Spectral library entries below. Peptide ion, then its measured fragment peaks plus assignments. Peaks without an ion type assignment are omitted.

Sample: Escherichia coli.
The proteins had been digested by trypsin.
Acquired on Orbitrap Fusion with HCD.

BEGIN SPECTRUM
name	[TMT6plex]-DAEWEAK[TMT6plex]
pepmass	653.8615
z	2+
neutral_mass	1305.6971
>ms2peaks
159.0914 (1073) Imm-W, 345.2032 (7082) b1, 376.2817 (7348) y1, 388.2453 (2084) a2, 416.2403 (4054) b2, 446.2509 (648) y5++, 447.3188 (8203) y2, 517.2881 (2767) a3,
545.2831 (10000) b3, 558.3505 (519) y3-H2O, 559.3338 (489) y3-NH3, 576.3615 (4638) y3, 644.8564 (2314) prec-H2O++, 703.3672 (1642) a4, 731.3616 (4810) b4, 744.4172 (695) y4-H2O,
745.4167 (1216) y4-NH3, 762.4407 (5343) y4, 832.4098 (1886) a5, 860.4044 (8568) b5, 873.4723 (649) y5-H2O, 891.4824 (2206) y5, 931.4409 (3302) b6, 962.5200 (4770) y6
END SPECTRUM
Match probability: 99%

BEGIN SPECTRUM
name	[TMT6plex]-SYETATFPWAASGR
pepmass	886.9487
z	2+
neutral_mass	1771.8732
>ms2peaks
120.0803 (2918) Imm-F, 136.0753 (1153) Imm-Y, 158.0917 (1870) y1-NH3, 159.0908 (862) Imm-W, 175.1181 (4673) y1, 215.1132 (1066) y2-NH3, 232.1395 (1476) y2, 256.1435 (3871) PW-CO internal,
284.1383 (4421) PW internal, 302.1454 (1407) y3-NH3, 319.1713 (1449) y3, 355.1750 (4423) PWA internal, 373.1819 (1057) y4-NH3, 390.2084 (3356) y4, 426.2118 (2350) PWAA internal, 452.2760 (2723) a2,
461.2450 (2270) y5, 462.2589 (865) b2-H2O, 480.2705 (4896) b2, 513.2427 (984) PWAAS internal, 581.3182 (3803) a3, 609.3127 (8433) b3, 630.2962 (1102) y6-NH3, 647.3234 (1314) y6,
692.3474 (1282) b4-H2O, 710.3607 (4746) b4, 727.3498 (2900) y7-NH3, 744.3771 (6244) y7, 753.4011 (1445) a5, 763.3876 (1213) b5-H2O, 781.3967 (6349) b5, 854.4482 (1578) a6,
864.4336 (6090) b6-H2O, 874.4166 (786) y8-NH3, 877.9388 (6844) prec-H2O++, 882.4448 (10000) b6, 891.4445 (4421) y8, 992.4923 (3667) y9, 1001.5187 (2190) a7, 1011.5020 (5318) b7-H2O,
1029.5135 (9264) b7, 1063.5280 (4203) y10, 1164.5763 (8347) y11, 1293.6206 (4044) y12, 1312.6444 (1440) b9, 1383.6890 (758) b10, 1456.6848 (5032) y13
END SPECTRUM
Match probability: 99%

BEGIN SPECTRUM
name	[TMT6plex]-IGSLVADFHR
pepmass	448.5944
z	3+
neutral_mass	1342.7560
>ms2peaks
110.0711 (1866) Imm-H, 112.0868 (222) Imm-R-NH3, 120.0806 (1145) Imm-F, 143.1177 (262) VA-CO internal, 156.5923 (331) y2++, 158.0921 (679) y1-NH3, 171.1125 (183) VA internal, 175.1186 (4828) y1,
230.1264 (1028) y3++, 257.1393 (289) FH-CO internal, 285.1342 (1330) FH internal, 287.6399 (518) y4++, 294.1667 (192) y2-H2O, 295.1509 (1344) y2-NH3, 312.1774 (1905) y2, 323.1581 (370) y5++,
400.1609 (319) DFH internal, 442.2189 (955) y3-NH3, 459.2455 (7108) y3, 471.1978 (398) ADFH internal, 557.2458 (598) y4-NH3, 574.2723 (3724) y4, 600.3970 (10000) b4, 627.2984 (347) y5-H2O,
628.2827 (559) y5-NH3, 645.3089 (7639) y5, 699.4650 (1366) b5, 727.3528 (178) y6-NH3, 744.3772 (1587) y6, 885.5284 (455) b7
END SPECTRUM
Match probability: 99%

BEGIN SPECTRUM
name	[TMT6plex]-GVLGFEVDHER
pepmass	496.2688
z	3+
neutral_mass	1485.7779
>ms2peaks
110.0711 (1216) Imm-H, 120.0806 (10000) Imm-F, 158.0921 (265) y1-NH3, 175.1187 (3561) y1, 177.1019 (1097) GF-CO internal, 205.0968 (417) GF internal, 215.1023 (193) VD internal, 221.1135 (2200) y3++,
225.0980 (333) DH-CO internal, 239.1136 (226) HE-CO internal, 249.0980 (170) HE-H2O internal, 249.1231 (548) FE-CO internal, 253.0928 (1110) DH internal, 267.1085 (640) HE internal, 269.6218 (415) y4-H2O++, 277.1179 (642) FE internal,
278.6270 (1365) y4++, 286.1508 (197) y2-H2O, 287.1346 (332) y2-NH3, 304.1612 (1839) y2, 319.1559 (395) y5-H2O++, 328.1613 (1042) y5++, 352.1611 (398) VDH internal, 364.1249 (171) DHE-H2O internal,
382.1353 (552) DHE internal, 383.6771 (1418) y6-H2O++, 392.6823 (389) y6++, 424.1935 (962) y3-NH3, 441.2198 (9902) y3, 466.2166 (211) y7++, 481.2037 (313) EVDH internal, 538.2358 (383) y4-H2O,
539.2204 (899) y4-NH3, 556.2467 (6094) y4, 637.3041 (425) y5-H2O, 638.2897 (277) y5-NH3, 655.3149 (5037) y5, 703.4391 (4955) b5, 766.3465 (1645) y6-H2O, 784.3569 (3731) y6,
804.4865 (1254) a6, 832.4816 (3655) b6, 931.4247 (505) y7, 970.4345 (209) y8-H2O, 988.4456 (1079) y8, 1046.5756 (620) b8
END SPECTRUM
Match probability: 99%